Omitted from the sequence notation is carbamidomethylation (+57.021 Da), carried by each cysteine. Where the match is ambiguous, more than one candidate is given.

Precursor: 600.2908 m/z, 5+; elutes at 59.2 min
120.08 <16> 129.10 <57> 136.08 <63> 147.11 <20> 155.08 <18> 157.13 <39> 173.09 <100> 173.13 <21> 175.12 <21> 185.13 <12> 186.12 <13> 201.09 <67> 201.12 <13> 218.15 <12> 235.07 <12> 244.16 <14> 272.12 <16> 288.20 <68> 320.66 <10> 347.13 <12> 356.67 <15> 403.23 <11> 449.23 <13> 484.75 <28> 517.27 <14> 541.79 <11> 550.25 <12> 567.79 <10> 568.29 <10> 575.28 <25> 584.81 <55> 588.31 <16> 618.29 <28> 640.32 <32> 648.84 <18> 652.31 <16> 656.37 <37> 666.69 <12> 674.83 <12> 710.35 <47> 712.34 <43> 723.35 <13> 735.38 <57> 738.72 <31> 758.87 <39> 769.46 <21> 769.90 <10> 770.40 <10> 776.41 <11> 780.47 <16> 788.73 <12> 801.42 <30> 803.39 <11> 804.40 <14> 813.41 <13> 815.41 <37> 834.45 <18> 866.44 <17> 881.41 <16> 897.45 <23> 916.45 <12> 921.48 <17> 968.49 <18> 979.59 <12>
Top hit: AEAESM[Oxidation]YQIKYEELQSLAGKHGDDLR
Assignment confidence: very high, 99%
Next best: -
Formula: C128H201N35O46S
Theoretical neutral mass: 2996.4186 Da
Matched intensity: 50%
Backbone bonds with an ion: 12 of 25
Protein: Keratin, type II cytoskeletal 8 (KRT8, P05787)
Organism: Homo sapiens
Precursor neutral mass: 2996.418 Da
Residues whose order the peaks leave open: A1-E2, E4-E12, E13-L14, S16-L17, G19-K20, G22-D23
Marked peaks: 136.08 -> immonium Y, 157.13 -> int. LA-CO, 173.09 -> a2, 173.13 -> int. SL-CO, 175.12 -> y1, 185.13 -> int. LA, 186.12 -> int. GK, 201.09 -> b2, 201.12 -> int. SL, 235.07 -> int. SM[Oxidation], 272.12 -> b3, 288.20 -> y2, 356.67 -> y6(2+), 403.23 -> y3, 449.23 -> y8(2+), 484.75 -> y9(2+), 550.25 -> int. KYEE, 575.28 -> y5, 584.81 -> y11(2+), 640.32 -> y12-NH3(2+), 648.84 -> y12(2+), 712.34 -> y6, 769.90 -> y14(2+), 770.40 -> y14(2+) M+1, 897.45 -> y8, 968.49 -> y9

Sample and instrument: The sample was sourced from Homo sapiens. Sample conditions: clinical group: histologically normal; time: fetal; material: gut; extract: basic reversed-phase peptide fractionation; method: basic reversed-phase fractionation, LTQ Orbitrap Elite; fraction: 11. Enzymatic digestion was performed using trypsin. Fragmentation = HCD.